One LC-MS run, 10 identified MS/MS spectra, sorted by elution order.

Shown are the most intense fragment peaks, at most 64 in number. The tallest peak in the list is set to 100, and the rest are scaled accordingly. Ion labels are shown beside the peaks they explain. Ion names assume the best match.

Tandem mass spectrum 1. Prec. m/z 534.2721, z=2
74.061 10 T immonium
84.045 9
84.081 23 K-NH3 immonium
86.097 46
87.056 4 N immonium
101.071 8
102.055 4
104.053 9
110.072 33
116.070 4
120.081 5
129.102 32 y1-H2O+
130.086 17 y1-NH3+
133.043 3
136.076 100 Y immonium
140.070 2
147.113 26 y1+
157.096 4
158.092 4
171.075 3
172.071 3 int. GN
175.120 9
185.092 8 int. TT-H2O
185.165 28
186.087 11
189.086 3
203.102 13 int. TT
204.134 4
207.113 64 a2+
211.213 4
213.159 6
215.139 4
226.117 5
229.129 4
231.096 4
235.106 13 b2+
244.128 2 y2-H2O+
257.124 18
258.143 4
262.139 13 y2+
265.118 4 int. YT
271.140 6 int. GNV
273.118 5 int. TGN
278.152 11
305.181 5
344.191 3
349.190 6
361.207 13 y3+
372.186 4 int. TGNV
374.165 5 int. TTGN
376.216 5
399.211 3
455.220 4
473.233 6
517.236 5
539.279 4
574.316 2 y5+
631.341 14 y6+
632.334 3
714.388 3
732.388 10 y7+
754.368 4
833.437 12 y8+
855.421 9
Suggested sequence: AYTTGNVVDK - 0.99
Formula: C46H74N12O17 | Precursor error: +0.1 ppm | Explained intensity: 56% | Bond coverage: 7 of 9

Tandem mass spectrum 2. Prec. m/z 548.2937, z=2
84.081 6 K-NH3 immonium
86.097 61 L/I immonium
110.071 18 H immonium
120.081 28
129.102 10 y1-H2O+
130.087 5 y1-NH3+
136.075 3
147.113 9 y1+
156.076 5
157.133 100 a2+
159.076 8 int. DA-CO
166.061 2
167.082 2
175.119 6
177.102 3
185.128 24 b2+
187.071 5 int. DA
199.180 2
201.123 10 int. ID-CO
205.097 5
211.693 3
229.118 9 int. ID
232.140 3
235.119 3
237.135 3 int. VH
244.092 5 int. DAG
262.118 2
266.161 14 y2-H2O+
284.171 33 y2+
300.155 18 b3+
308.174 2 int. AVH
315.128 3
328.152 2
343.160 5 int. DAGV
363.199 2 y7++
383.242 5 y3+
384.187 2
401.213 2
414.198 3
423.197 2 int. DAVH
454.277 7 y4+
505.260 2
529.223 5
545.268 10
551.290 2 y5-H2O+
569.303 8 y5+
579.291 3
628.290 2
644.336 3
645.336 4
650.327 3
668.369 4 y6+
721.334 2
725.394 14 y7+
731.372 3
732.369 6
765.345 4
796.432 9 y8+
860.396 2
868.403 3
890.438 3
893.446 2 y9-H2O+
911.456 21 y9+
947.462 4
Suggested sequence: AIDAGVDAVHK - 0.99
Formula: C47H78N14O16 | Precursor error: +0.8 ppm | Explained intensity: 75% | Bond coverage: 9 of 10

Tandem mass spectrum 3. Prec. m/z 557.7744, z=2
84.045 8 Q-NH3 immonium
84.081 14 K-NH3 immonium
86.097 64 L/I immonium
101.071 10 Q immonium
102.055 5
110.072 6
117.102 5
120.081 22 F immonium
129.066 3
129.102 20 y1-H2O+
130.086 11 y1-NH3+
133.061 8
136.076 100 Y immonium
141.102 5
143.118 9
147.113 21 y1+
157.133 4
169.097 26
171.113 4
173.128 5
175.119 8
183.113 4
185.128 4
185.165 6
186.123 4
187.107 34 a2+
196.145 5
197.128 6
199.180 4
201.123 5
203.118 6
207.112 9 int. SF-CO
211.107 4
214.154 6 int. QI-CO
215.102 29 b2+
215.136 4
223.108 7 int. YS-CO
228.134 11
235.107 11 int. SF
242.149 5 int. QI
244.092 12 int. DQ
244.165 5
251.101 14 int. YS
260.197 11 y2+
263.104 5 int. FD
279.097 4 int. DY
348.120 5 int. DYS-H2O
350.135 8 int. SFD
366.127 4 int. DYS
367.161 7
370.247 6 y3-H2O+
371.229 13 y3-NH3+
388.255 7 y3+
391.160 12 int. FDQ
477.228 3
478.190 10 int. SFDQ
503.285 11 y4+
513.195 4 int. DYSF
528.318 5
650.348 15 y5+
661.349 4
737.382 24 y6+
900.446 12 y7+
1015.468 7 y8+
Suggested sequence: VDYSFDQIK - 0.99
Formula: C51H75N11O17 | Precursor error: +0.0 ppm | Explained intensity: 76% | Bond coverage: 8 of 8

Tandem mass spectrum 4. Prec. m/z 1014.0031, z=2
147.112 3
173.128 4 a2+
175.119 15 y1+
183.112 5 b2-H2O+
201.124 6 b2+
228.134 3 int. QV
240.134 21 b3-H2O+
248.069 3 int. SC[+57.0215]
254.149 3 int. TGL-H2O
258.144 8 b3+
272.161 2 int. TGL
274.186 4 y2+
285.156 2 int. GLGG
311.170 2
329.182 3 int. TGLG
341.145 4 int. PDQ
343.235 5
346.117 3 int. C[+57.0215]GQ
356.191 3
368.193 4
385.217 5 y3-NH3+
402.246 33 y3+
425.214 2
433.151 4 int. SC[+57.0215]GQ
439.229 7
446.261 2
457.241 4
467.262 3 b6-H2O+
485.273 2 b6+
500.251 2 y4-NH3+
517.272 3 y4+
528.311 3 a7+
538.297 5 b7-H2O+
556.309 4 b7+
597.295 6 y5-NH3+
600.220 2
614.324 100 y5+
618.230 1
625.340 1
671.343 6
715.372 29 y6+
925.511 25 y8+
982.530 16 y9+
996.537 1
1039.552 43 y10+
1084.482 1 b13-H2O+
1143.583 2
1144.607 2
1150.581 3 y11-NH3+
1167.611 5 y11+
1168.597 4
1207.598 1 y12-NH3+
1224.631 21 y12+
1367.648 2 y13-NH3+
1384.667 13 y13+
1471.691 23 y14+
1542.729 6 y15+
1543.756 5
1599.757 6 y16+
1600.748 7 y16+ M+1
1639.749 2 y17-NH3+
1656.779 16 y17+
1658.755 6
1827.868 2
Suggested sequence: VTGLGGASC[+57.0215]GQGGPLTPDQVR - 0.99
Formula: C83H139N27O30S | Precursor error: +0.7 ppm | Explained intensity: 88% | Bond coverage: 18 of 20

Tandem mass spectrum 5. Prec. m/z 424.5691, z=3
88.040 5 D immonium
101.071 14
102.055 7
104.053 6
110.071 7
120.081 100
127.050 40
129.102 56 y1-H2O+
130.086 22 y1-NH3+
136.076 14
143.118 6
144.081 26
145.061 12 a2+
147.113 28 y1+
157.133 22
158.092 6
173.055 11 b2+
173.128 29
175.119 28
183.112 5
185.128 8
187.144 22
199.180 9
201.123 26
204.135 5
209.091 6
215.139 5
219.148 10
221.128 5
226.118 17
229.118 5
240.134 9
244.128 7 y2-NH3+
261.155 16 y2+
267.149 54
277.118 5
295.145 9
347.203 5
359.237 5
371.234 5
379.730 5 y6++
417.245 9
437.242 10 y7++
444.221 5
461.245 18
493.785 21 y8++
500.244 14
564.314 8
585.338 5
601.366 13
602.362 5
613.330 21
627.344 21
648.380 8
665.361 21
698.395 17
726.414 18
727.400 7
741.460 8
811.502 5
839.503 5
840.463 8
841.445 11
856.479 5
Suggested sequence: GDILDRDILNK - 0.90
Formula: C54H94N16O19 | Precursor error: -2.1 ppm | Explained intensity: 20% | Bond coverage: 6 of 10

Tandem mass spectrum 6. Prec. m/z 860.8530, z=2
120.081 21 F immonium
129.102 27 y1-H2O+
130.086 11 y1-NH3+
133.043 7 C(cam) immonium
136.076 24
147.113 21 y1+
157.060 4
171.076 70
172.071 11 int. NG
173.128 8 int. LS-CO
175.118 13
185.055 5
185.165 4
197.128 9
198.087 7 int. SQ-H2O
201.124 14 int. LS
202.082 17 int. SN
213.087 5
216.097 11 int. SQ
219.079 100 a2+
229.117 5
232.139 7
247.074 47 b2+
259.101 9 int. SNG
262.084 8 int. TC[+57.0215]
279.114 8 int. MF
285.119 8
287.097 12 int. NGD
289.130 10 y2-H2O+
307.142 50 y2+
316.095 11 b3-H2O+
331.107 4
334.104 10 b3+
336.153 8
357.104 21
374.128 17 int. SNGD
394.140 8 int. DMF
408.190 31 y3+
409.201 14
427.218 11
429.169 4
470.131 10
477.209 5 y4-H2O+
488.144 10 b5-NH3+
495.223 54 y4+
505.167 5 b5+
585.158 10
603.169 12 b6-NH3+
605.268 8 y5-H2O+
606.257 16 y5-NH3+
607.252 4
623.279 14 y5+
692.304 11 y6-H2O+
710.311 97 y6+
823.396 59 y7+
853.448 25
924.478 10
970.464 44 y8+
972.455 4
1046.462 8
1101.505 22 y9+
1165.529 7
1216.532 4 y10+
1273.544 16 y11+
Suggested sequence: DMSNGDMFLSQSTC[+57.0215]K - 0.99
Formula: C68H109N19O27S3 | Precursor error: +0.7 ppm | Explained intensity: 74% | Bond coverage: 13 of 14

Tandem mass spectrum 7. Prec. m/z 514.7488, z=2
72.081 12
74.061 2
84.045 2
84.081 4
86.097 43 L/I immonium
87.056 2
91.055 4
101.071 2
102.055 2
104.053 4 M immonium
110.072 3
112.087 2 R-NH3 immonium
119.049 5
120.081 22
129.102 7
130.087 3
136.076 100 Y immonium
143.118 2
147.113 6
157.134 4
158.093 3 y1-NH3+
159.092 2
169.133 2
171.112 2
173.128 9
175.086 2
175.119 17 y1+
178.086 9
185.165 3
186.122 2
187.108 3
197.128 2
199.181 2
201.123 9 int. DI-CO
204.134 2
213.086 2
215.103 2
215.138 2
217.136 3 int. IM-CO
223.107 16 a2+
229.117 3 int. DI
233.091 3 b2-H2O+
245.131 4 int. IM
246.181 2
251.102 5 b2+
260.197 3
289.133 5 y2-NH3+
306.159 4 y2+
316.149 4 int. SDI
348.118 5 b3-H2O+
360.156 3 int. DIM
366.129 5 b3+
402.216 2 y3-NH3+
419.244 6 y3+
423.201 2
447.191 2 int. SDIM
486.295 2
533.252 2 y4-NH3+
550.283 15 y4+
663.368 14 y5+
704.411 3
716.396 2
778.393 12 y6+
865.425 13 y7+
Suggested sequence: YSDIMLMR - 0.99
Formula: C44H73N11O13S2 | Precursor error: -0.0 ppm | Explained intensity: 68% | Bond coverage: 7 of 7

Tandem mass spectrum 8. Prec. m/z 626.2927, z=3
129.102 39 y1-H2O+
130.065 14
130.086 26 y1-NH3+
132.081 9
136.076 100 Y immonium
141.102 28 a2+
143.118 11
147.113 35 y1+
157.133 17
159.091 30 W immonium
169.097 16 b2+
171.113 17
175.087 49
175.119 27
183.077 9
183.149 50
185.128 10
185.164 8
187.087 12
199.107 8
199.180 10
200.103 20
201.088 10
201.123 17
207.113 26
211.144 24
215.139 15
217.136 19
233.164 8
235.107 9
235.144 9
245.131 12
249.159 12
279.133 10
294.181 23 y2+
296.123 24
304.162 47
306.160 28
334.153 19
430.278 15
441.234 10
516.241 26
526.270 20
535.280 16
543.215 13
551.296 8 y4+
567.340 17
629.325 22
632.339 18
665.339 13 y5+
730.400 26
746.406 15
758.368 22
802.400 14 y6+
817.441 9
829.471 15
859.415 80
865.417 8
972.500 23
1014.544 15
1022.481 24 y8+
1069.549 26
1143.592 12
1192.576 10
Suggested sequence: APTDNDAGIGYHNAWFK - 0.98
Formula: C85H117N23O26 | Precursor error: +1.2 ppm | Explained intensity: 27% | Bond coverage: 7 of 16

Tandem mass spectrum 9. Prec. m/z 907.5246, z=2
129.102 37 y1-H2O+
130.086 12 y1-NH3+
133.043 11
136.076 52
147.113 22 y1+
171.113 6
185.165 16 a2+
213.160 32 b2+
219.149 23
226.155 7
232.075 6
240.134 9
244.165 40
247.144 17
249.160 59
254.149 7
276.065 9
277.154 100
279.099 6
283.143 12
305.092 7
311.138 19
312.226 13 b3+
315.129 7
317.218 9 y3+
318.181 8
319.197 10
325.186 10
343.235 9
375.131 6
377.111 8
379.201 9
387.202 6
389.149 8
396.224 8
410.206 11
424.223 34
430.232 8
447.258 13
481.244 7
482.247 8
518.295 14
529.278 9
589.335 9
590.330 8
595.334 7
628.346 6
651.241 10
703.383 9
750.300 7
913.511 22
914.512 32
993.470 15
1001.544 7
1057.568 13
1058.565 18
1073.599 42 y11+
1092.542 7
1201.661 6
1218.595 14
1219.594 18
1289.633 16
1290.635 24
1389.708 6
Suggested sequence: VLVATEKPFAAAAVEGIK - 0.90
Formula: C84H140N20O24 | Precursor error: -0.2 ppm | Explained intensity: 18% | Bond coverage: 5 of 17
Further peaks fit a co-eluting peptide: IYFVAC[+57.0215]GSPLNAAQTAK (2+), giving 277.15 is b2+ | 319.20 is y3+ | 424.22 is b3+ | 447.26 is y4+ | 518.30 is y5+ | 913.51 is y9+ | 1057.57 is y11+

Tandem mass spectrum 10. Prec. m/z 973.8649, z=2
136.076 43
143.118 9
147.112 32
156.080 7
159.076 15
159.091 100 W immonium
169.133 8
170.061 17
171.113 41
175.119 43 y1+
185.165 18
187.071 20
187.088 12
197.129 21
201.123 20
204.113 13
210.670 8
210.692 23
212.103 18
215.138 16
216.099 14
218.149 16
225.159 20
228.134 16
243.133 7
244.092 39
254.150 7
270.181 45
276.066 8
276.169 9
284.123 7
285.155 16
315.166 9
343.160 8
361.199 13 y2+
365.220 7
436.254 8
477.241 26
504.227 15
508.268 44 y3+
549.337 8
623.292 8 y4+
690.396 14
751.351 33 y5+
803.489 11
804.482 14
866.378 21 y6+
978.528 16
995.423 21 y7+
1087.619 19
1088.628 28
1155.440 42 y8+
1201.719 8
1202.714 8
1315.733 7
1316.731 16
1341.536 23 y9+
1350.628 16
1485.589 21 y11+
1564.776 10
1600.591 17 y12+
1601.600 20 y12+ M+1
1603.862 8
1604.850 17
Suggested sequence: WC[+57.0215]DGSWC[+57.0215]EDQDFWR - 0.99
Formula: C85H107N23O27S2 | Precursor error: +0.2 ppm | Explained intensity: 33% | Bond coverage: 11 of 13

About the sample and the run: Conditions of this sample: organism: human gut metagenome; material: feces. The protein sample was treated with trypsin for digestion. Spectrometer: Q Exactive HF.